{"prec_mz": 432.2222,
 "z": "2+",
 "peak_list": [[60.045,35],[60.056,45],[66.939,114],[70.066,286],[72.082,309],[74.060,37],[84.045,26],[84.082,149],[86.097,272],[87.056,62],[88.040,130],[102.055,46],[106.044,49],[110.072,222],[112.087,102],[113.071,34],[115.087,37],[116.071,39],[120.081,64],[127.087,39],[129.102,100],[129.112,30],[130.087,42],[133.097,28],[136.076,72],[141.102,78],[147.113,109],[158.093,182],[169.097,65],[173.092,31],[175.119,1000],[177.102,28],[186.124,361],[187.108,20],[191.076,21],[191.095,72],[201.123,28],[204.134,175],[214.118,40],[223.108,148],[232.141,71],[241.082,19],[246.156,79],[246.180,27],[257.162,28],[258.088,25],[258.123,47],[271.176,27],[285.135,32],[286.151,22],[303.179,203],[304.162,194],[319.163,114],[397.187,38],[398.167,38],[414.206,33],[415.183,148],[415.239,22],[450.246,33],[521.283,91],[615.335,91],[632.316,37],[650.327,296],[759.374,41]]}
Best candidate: NVEAFQR [confident, 98%]
Modifications: none | Mass error: +0.2 ppm | Matched intensity: 44% | Bond coverage: 5 of 6 | From protein: NlpC/P60 domain-containing protein (SRIMR7_26005, A0ABY3Z630) | Neutral mass: 862.430 Da | Residues whose order the peaks leave open: N1-V2
Interpreted peaks:
Imm-V: 72.082
Imm-E-H2O: 84.045
a1: 87.056
Imm-E: 102.055
Imm-R-NH3: 112.087
Imm-F: 120.081
y1-NH3: 158.093
y1: 175.119
a2: 186.124
b2: 214.118
y2-NH3: 286.151
y2: 303.179
y3: 450.246
y4: 521.283
y5-H2O: 632.316
y5: 650.327

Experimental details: Taxon: Streptomyces rimosus subsp. rimosus. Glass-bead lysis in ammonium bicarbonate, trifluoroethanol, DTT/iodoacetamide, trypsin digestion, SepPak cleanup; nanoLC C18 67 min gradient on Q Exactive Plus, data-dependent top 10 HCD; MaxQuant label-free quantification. Experimental condition: material: cells. Digestion was done with trypsin. Note that fragments of known charge are reported as if singly charged.